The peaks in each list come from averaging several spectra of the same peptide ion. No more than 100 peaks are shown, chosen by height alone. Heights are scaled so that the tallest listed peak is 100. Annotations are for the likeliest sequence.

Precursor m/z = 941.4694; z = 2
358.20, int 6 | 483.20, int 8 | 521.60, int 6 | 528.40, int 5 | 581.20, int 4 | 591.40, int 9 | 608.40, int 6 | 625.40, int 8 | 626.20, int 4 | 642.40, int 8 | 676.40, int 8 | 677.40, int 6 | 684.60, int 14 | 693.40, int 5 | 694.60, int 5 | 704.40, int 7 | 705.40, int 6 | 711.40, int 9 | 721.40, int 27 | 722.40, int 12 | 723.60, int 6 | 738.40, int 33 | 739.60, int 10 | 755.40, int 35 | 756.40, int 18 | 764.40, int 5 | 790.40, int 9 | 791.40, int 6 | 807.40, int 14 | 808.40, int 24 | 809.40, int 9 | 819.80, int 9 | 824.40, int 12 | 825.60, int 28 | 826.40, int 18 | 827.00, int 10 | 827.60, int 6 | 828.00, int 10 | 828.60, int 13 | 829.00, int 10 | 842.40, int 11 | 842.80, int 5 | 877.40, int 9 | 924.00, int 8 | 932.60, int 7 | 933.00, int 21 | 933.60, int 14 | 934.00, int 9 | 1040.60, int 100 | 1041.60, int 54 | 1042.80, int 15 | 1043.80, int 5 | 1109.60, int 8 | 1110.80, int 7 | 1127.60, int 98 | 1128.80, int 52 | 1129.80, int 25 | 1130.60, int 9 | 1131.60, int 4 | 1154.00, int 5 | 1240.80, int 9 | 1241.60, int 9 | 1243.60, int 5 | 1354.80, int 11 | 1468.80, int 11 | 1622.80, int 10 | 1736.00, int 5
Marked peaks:
b4 528.40
b5-NH3 625.40
b5 642.40
y5 684.60
b6-NH3 or y6-NH3 738.40
b6 or y6 755.40
b7-H2O 824.40
y14²⁺ 828.00
b7 842.40
precursor-H2O²⁺ 932.60
y9 1040.60
y9 M+1 1041.60
y10 1127.60
y11 1240.80
y12 1354.80
y13 1468.80
b14 1622.80
b15 1736.00
Candidates, best first:
- INWNNISPGMAYNFLK - 99%
Backbone bonds with an ion: 9 of 15
Species: Danio rerio

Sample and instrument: Taxonomy: Danio rerio. Fragmentation was carried out by CID. Fragments were measured at unit resolution, so match them within 0.5 m/z.